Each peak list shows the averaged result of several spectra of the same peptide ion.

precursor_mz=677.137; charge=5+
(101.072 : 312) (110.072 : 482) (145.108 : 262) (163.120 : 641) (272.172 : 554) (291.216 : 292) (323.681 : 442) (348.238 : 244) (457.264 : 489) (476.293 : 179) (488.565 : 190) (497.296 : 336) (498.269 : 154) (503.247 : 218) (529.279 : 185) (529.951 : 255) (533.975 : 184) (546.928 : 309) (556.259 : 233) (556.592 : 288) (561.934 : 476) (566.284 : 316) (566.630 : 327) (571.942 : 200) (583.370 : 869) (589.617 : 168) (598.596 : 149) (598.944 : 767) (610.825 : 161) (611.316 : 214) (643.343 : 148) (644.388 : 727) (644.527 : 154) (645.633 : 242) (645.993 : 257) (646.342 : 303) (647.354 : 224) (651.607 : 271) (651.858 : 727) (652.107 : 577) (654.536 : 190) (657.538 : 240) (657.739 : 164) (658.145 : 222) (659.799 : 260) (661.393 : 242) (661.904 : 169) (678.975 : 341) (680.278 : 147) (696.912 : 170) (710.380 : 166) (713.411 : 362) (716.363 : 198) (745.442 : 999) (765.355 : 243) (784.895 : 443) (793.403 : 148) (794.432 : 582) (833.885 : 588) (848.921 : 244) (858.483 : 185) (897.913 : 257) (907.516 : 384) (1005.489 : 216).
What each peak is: 101.07 imm Q; 110.07 imm H; 145.11 intact tag; 291.22 y1+; 348.24 y2+; 457.26 b3-H3PO4+; 476.29 y3+; 503.25 y8++; 529.95 y13+++; 556.26 b14+++; 556.59 b14+++ isotope; 566.28 y25^5; 583.37 internal-PAAAK(itraq4); 598.94 b15+++; 610.83 b10-H3PO4++; 611.32 b10-H3PO4++ isotope; 644.39 y5+; 657.54 parent-H3PO4^5; 657.74 parent-H3PO4^5 isotope; 659.80 b10++; 661.39 y11-H3PO4++; 661.90 y11-H3PO4++ isotope; 696.91 y12-H3PO4++; 710.38 y11++; 713.41 y6-H3PO4+; 716.36 b13-H3PO4++; 745.44 y13-H3PO4++; 765.36 b13++; 784.90 b14-H3PO4++; 794.43 y13++; 833.89 b14++; 848.92 b15-H3PO4++; 897.91 b15++; 907.52 y8-H3PO4+; 1005.49 y8+
Best match: (itraq4)-RSS(ph)PSNRPPDGPGHQPAAAK(itraq4)PPS(ph)PAQGK(itraq4) (medium, 70%) or (itraq4)-RS(ph)SPSNRPPDGPGHQPAAAK(itraq4)PPS(ph)PAQGK(itraq4) (very low, 15%) or (itraq4)-RSSPS(ph)NRPPDGPGHQPAAAK(itraq4)PPS(ph)PAQGK(itraq4) (very low, 5%)
Localization is not certain.
From protein: E3 ubiquitin-protein ligase ZFP91 (Zfp91, Q62511)
Protein positions: 84-111

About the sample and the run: The sample was sourced from Mus musculus. The fragments were produced by HCD.